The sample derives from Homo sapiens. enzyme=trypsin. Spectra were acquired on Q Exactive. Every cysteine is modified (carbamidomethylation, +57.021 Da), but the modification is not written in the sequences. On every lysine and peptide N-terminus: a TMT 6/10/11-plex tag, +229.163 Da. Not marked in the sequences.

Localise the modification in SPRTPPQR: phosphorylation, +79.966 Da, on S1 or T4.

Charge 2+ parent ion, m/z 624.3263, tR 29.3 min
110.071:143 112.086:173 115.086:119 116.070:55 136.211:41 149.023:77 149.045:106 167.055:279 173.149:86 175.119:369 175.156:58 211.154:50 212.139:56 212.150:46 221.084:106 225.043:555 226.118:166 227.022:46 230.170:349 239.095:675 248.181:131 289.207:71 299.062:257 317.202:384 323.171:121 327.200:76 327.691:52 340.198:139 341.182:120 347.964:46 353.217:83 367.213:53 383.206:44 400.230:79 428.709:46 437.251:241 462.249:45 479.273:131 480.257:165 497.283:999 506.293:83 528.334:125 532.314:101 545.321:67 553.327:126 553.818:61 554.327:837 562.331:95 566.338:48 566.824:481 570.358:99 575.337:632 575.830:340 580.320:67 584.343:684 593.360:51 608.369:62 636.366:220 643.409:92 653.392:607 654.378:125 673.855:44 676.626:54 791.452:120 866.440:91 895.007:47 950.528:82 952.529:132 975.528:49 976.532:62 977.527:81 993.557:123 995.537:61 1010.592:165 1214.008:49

For b1 at 317.202 and b3 at 570.358, T4 gives a match and placement on S1 gives none. T4 is the site: SPRT[+79.9663]PPQR.

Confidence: secure, 99%
Ions assigned: 497.283 [y4], 575.337 [precursor-98(2+)], 653.392 [b4-98], 317.202 [b1], 175.119 [y1], 230.170 [cleaved tag], 112.086 [imm(R-17)], 480.257 [y4-17], 479.273 [y4-18], 553.327 [b3-17], 323.171 [internal PPQ], 570.358 [b3], 400.230 [y3], 327.200 [b4-98(2+)], 289.207 [a1], 580.320 [y5-98], 383.206 [y3-17]